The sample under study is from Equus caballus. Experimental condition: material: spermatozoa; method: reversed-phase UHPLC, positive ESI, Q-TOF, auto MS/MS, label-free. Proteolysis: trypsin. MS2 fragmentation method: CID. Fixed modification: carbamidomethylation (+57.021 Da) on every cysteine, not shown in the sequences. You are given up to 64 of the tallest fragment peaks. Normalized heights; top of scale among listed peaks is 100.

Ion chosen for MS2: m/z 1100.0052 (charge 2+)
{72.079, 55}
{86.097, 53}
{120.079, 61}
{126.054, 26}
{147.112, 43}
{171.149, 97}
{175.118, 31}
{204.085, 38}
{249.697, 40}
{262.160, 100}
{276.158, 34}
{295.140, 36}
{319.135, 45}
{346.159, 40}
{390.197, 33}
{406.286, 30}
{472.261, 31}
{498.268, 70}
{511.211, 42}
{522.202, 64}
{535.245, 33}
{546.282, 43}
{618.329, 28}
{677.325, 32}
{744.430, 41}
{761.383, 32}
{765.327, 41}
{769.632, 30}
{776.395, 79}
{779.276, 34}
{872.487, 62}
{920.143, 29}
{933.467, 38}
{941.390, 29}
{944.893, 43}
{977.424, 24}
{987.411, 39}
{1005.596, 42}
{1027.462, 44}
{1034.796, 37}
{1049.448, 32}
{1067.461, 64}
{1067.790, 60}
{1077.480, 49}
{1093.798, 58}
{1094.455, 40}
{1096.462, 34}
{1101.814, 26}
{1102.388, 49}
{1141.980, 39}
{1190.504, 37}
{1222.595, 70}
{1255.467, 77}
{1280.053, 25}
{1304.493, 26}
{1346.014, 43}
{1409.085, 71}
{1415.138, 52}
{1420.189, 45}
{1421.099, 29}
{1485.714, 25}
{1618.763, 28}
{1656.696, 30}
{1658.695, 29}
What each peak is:
- y1, 147.11
- y2, 276.16
- y3, 390.20
- y5, 546.28
- y6, 677.33
- y7, 776.40
- y11, 1222.60
- y15, 1656.70
- b4, 472.26
- b9, 977.42
- a2, 171.15
- V immonium, 72.08
- L/I immonium, 86.10
- F immonium, 120.08
Peptide call: VVICAPSPDAPMFVMGVNEK with a potassium ion in place of a proton (+37.956 Da) (unlocalised), 0.40